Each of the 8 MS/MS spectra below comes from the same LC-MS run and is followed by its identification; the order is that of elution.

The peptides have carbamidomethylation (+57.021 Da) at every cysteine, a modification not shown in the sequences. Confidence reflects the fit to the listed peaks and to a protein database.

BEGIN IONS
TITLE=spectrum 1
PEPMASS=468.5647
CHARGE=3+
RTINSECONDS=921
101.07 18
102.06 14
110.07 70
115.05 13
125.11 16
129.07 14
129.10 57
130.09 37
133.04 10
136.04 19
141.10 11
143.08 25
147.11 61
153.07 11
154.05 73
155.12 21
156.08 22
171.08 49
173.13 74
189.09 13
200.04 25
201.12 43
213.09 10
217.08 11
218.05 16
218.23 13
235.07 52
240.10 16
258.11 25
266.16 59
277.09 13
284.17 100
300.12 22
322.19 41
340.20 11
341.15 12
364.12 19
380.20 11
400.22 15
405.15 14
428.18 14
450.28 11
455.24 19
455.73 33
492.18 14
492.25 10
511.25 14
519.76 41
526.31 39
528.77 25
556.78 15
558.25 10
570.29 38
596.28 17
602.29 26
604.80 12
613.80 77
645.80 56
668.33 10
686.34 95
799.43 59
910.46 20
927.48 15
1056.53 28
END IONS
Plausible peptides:
- LSM(+15.99)EQICK(+114.04)HK (confidence 0.99)
Interpreted peaks:
| m/z | ion |
|---|---|
| 101.07 | imm. Q |
| 102.06 | imm. E |
| 110.07 | imm. H |
| 129.10 | y1-H2O |
| 130.09 | y1-NH3 |
| 133.04 | imm. C(cam) |
| 147.11 | y1 |
| 173.13 | a2 |
| 201.12 | b2 |
| 235.07 | internal-SM(+15.99) |
| 240.10 | internal-EQ-H2O |
| 258.11 | internal-EQ |
| 266.16 | y2-H2O |
| 277.09 | internal-M(+15.99)E |
| 284.17 | y2 |
| 364.12 | internal-SM(+15.99)E |
| 380.20 | internal-K(+114.04)H |
| 400.22 | y5(2+) |
| 405.15 | internal-M(+15.99)EQ |
| 455.73 | y6-NH3(2+) |
| 492.18 | internal-SM(+15.99)EQ |
| 519.76 | y7-H2O(2+) |
| 526.31 | y3 |
| 528.77 | y7(2+) |
| 570.29 | y8-CH4SO(2+) |
| 602.29 | y8(2+) |
| 613.80 | y9-CH4SO(2+) |
| 645.80 | y9(2+) |
| 668.33 | y4-H2O |
| 686.34 | y4 |
| 799.43 | y5 |
| 910.46 | y6-NH3 |
| 927.48 | y6 |
| 1056.53 | y7 |

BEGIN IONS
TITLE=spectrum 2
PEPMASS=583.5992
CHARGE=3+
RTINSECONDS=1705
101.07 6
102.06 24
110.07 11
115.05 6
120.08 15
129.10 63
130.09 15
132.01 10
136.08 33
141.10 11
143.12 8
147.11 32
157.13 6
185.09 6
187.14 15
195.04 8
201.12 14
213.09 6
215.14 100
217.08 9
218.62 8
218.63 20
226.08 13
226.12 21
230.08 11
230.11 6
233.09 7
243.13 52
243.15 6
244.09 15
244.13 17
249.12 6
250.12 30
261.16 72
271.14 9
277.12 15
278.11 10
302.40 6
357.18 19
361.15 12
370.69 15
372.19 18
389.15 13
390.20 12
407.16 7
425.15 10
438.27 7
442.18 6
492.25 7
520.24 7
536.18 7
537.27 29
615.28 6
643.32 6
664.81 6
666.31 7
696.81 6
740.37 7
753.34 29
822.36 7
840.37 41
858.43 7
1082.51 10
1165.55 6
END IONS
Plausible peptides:
- IENYM(+15.99)K(+114.04)SSEFENK (confidence 0.99)
Interpreted peaks:
| m/z | ion |
|---|---|
| 102.06 | imm. E |
| 120.08 | imm. F |
| 129.10 | y1-H2O |
| 130.09 | y1-NH3 |
| 136.08 | imm. Y |
| 147.11 | y1 |
| 215.14 | a2 |
| 217.08 | internal-SE |
| 226.08 | internal-EN-H2O |
| 243.13 | b2 |
| 243.15 | y2-H2O |
| 244.09 | internal-EN |
| 244.13 | y2-NH3 |
| 249.12 | internal-EF-CO |
| 250.12 | internal-NY-CO |
| 261.16 | y2 |
| 277.12 | internal-EF |
| 278.11 | internal-NY |
| 357.18 | b3 |
| 372.19 | y3-H2O |
| 389.15 | internal-ENY-H2O |
| 390.20 | y3 |
| 407.16 | internal-ENY |
| 425.15 | internal-NYM(+15.99) |
| 492.25 | a4 |
| 520.24 | b4 |
| 537.27 | y4 |
| 615.28 | y9(2+) |
| 664.81 | y10-CH4SO(2+) |
| 666.31 | y5 |
| 696.81 | y10(2+) |
| 753.34 | y6 |
| 822.36 | y7-H2O |
| 840.37 | y7 |
| 1082.51 | y8 |
| 1165.55 | y9-CH4SO |

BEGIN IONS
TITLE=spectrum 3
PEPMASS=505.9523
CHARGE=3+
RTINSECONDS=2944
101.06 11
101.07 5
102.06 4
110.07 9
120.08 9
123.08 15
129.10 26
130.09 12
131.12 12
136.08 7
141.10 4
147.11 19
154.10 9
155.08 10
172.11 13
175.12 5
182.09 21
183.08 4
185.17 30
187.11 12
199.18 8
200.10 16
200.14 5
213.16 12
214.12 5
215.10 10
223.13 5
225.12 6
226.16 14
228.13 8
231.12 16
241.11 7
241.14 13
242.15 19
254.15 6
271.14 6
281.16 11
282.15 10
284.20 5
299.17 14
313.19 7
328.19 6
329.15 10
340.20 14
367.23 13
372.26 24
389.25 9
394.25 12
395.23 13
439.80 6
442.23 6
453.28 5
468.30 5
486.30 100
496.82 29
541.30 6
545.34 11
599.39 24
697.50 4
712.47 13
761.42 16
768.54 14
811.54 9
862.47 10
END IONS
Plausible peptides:
- IVDVNLTSEGK(+114.04)VK (confidence 0.98)
Interpreted peaks:
| m/z | ion |
|---|---|
| 102.06 | imm. E |
| 129.10 | y1-H2O |
| 130.09 | y1-NH3 |
| 147.11 | y1 |
| 185.17 | a2 |
| 213.16 | b2 |
| 328.19 | b3 |
| 541.30 | b5 |
| 545.34 | y4 |
| 761.42 | y6 |
| 862.47 | y7 |

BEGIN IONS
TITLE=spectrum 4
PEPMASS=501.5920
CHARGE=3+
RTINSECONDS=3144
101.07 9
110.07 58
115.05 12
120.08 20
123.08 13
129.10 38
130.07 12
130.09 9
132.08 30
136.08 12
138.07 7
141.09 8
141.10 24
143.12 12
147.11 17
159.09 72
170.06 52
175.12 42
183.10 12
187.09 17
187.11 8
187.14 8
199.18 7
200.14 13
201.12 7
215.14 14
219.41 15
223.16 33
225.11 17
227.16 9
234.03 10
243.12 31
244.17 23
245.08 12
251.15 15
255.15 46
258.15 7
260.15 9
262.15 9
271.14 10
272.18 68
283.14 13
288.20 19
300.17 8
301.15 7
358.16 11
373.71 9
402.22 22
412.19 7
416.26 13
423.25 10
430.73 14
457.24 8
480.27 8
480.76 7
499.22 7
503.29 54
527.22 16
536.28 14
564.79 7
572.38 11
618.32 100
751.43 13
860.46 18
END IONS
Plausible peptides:
- WIEDVK(+114.04)DSQLR (confidence 0.99)
Interpreted peaks:
| m/z | ion |
|---|---|
| 101.07 | imm. Q |
| 159.09 | imm. W |
| 175.12 | y1 |
| 272.18 | a2 |
| 288.20 | y2 |
| 300.17 | b2 |
| 301.15 | y5-NH3(2+) |
| 358.16 | internal-IED |
| 416.26 | y3 |
| 430.73 | y6(2+) |
| 457.24 | internal-DVK(+114.04) |
| 480.27 | y7(2+) |
| 503.29 | y4 |
| 618.32 | y5 |
| 860.46 | y6 |

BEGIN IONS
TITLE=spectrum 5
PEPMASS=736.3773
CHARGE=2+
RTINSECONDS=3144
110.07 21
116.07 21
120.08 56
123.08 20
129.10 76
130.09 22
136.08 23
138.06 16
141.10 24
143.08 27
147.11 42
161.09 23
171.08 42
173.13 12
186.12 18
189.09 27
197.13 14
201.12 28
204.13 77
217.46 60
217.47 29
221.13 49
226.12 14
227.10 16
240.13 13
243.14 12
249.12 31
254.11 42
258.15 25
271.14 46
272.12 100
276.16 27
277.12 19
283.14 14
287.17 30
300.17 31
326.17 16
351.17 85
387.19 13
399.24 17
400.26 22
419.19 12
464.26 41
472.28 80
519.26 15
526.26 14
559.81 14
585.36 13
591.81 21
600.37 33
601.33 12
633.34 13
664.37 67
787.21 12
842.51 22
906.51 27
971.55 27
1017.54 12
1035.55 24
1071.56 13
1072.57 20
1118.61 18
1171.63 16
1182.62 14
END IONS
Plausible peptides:
- STTFEK(+114.04)SLLM(+15.99)GK (confidence 0.99)
Interpreted peaks:
| m/z | ion |
|---|---|
| 120.08 | imm. F |
| 129.10 | y1-H2O |
| 130.09 | y1-NH3 |
| 147.11 | y1 |
| 161.09 | a2 |
| 171.08 | b2-H2O |
| 186.12 | y2-H2O |
| 189.09 | b2 |
| 204.13 | y2 |
| 272.12 | b3-H2O |
| 287.17 | y3-CH4SO |
| 351.17 | y3 |
| 400.26 | y4-CH4SO |
| 419.19 | b4-H2O |
| 464.26 | y4 |
| 519.26 | internal-FEK(+114.04) |
| 559.81 | y9-CH4SO(2+) |
| 591.81 | y9(2+) |
| 600.37 | y6-CH4SO |
| 633.34 | y10-H2O(2+) |
| 664.37 | y6 |
| 842.51 | y7-CH4SO |
| 906.51 | y7 |
| 971.55 | y8-CH4SO |
| 1017.54 | y8-H2O |
| 1035.55 | y8 |
| 1182.62 | y9 |

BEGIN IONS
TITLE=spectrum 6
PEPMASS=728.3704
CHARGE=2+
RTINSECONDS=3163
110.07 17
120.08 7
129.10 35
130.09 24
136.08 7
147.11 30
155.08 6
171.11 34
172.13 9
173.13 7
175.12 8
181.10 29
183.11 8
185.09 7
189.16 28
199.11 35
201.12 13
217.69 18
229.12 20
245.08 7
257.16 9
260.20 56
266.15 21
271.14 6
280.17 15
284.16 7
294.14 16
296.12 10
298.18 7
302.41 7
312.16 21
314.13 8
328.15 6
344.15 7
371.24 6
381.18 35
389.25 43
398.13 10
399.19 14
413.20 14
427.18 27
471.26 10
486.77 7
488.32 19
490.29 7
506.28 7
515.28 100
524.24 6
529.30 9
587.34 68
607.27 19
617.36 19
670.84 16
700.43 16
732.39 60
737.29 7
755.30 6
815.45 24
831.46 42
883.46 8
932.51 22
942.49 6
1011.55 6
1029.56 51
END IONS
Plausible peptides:
- (-17.03)-QSLDPTVDEVK(+114.04)K (confidence 0.99)
Interpreted peaks:
| m/z | ion |
|---|---|
| 129.10 | y1-H2O |
| 130.09 | y1-NH3 |
| 147.11 | y1 |
| 171.11 | internal-PT-CO |
| 173.13 | internal-SL-CO |
| 181.10 | internal-PT-H2O |
| 183.11 | internal-SL-H2O |
| 199.11 | internal-PT |
| 201.12 | internal-SL |
| 229.12 | internal-LD |
| 245.08 | internal-DE |
| 280.17 | internal-PTV-H2O |
| 284.16 | a3 |
| 294.14 | b3-H2O |
| 296.12 | internal-DPT-H2O |
| 298.18 | internal-PTV |
| 312.16 | b3 |
| 314.13 | internal-DPT |
| 344.15 | internal-VDE |
| 389.25 | y2 |
| 399.19 | a4 |
| 413.20 | internal-SLDP |
| 427.18 | b4 |
| 471.26 | internal-EVK(+114.04) |
| 488.32 | y3 |
| 506.28 | y8-H2O(2+) |
| 515.28 | y8(2+) |
| 524.24 | b5 |
| 607.27 | b6-H2O |
| 617.36 | y4 |
| 732.39 | y5 |
| 831.46 | y6 |
| 932.51 | y7 |
| 1011.55 | y8-H2O |
| 1029.56 | y8 |

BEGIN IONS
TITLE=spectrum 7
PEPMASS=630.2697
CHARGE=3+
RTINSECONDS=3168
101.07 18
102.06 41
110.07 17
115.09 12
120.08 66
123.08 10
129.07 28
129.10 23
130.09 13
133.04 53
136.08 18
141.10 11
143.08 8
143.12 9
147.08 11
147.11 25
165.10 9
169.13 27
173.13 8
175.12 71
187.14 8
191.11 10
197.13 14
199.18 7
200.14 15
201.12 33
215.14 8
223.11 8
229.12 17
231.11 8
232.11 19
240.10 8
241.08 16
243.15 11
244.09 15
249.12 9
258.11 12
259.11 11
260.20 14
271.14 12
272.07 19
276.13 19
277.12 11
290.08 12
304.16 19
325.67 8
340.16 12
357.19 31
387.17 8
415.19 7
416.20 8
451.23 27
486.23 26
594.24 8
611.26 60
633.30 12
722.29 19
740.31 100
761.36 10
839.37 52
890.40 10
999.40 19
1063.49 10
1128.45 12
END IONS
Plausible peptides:
- NK(+114.04)EFQECVECFER (confidence 0.99)
Interpreted peaks:
| m/z | ion |
|---|---|
| 101.07 | imm. Q |
| 102.06 | imm. E |
| 120.08 | imm. F |
| 133.04 | imm. C(cam) |
| 175.12 | y1 |
| 201.12 | internal-VE-CO |
| 229.12 | internal-VE |
| 240.10 | internal-QE-H2O |
| 249.12 | internal-EF-CO |
| 258.11 | internal-QE |
| 259.11 | internal-EF-H2O |
| 272.07 | internal-EC-H2O |
| 276.13 | internal-FQ |
| 277.12 | internal-EF |
| 290.08 | internal-EC |
| 304.16 | y2 |
| 340.16 | b2-NH3 |
| 357.19 | b2 |
| 451.23 | y3 |
| 486.23 | b3 |
| 594.24 | y4-NH3 |
| 611.26 | y4 |
| 633.30 | b4 |
| 722.29 | y5-H2O |
| 740.31 | y5 |
| 761.36 | b5 |
| 839.37 | y6 |
| 890.40 | b6 |
| 999.40 | y7 |
| 1128.45 | y8 |

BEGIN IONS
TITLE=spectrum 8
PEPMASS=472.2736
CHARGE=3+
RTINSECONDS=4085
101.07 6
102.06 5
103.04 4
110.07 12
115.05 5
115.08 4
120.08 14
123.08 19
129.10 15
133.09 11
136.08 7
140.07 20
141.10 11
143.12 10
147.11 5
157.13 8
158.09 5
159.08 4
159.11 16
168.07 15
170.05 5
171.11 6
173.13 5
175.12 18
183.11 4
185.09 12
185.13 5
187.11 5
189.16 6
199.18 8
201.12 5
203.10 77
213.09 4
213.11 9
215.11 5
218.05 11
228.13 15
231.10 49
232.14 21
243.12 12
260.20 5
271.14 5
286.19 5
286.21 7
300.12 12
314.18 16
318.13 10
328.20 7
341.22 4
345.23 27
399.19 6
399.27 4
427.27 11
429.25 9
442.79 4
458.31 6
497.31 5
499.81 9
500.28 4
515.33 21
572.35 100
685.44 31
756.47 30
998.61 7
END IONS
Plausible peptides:
- TESVK(+114.04)ALGGLLGR (confidence 0.99)
Interpreted peaks:
| m/z | ion |
|---|---|
| 102.06 | imm. E |
| 115.05 | internal-GG |
| 143.12 | internal-LG-CO |
| 157.13 | internal-AL-CO |
| 158.09 | y1-NH3 |
| 159.11 | internal-SV-CO |
| 171.11 | internal-LG |
| 175.12 | y1 |
| 185.13 | internal-AL |
| 187.11 | internal-SV |
| 203.10 | a2 |
| 213.09 | b2-H2O |
| 215.11 | y2-NH3 |
| 228.13 | internal-LGG |
| 231.10 | b2 |
| 232.14 | y2 |
| 286.19 | internal-K(+114.04)A-CO |
| 300.12 | b3-H2O |
| 314.18 | internal-K(+114.04)A |
| 318.13 | b3 |
| 328.20 | y3-NH3 |
| 341.22 | internal-LGGL |
| 345.23 | y3 |
| 399.19 | b4-H2O |
| 427.27 | internal-K(+114.04)AL |
| 429.25 | internal-SVK(+114.04) |
| 458.31 | y4 |
| 499.81 | y9(2+) |
| 500.28 | internal-SVK(+114.04)A |
| 515.33 | y5 |
| 572.35 | y6 |
| 685.44 | y7 |
| 756.47 | y8 |
| 998.61 | y9 |

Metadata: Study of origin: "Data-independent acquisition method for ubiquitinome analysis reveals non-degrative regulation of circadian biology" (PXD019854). Material from Homo sapiens was analysed. The sample: strain: U2OS; material: cells; treatment: MG132 (proteasome inhibitor); dose: 10 µM; time: 4 h; medium: DMEM with 10% fetal bovine serum; extract: diGly (K-ε-GG) antibody enrichment; fraction: pool P1. Enzyme: trypsin. MS/MS on Q Exactive, fragmentation by HCD.